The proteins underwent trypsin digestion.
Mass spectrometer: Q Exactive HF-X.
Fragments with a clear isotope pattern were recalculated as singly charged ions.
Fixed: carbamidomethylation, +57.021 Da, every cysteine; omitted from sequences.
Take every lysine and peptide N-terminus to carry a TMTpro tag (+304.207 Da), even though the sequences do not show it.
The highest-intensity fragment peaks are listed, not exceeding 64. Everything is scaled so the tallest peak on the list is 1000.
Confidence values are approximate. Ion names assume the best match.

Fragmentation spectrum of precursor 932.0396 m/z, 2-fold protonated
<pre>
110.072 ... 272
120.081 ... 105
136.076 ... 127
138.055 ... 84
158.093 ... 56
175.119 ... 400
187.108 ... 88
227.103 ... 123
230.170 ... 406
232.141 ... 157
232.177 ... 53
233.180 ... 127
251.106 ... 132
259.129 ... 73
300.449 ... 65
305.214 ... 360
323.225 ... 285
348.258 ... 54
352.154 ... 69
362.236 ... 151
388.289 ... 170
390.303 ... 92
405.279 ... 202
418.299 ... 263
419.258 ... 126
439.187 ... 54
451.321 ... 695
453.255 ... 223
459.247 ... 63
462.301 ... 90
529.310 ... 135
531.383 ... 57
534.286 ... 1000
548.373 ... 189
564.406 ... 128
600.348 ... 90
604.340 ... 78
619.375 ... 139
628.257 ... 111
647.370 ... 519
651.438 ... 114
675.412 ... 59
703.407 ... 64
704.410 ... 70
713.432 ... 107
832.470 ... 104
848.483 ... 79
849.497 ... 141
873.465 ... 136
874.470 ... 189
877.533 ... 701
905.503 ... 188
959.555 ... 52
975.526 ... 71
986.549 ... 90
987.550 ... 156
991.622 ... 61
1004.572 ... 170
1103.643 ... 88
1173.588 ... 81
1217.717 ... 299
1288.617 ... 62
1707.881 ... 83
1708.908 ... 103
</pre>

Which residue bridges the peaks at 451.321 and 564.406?
The separation is 113.085, consistent with leucine or isoleucine (L/I) at residue mass 113.084.

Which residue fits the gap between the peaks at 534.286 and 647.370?
Between the peaks lies a gap of 113.084, matching leucine or isoleucine (L/I), for which the residue mass is 113.084.

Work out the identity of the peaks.
y1 +K = 451.321 | y2 +I = 564.406 | y3 +S = 651.438 | y5 +PE = 877.533 | b1 +N = 419.258 | b2 +D = 534.286 | b3 +I = 647.370 | b5 +PE = 873.465 | b6 +I = 986.549 | y8-NH3²⁺ = 600.348 | a3 = 619.375 | tag ion = 305.214

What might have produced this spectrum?
NDIPEIPESIK
Certainty: almost certain

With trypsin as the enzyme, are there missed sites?
The peptide contains none.

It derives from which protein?
Protein scribble homolog (SCRIB, Q14160), residues 92 to 102.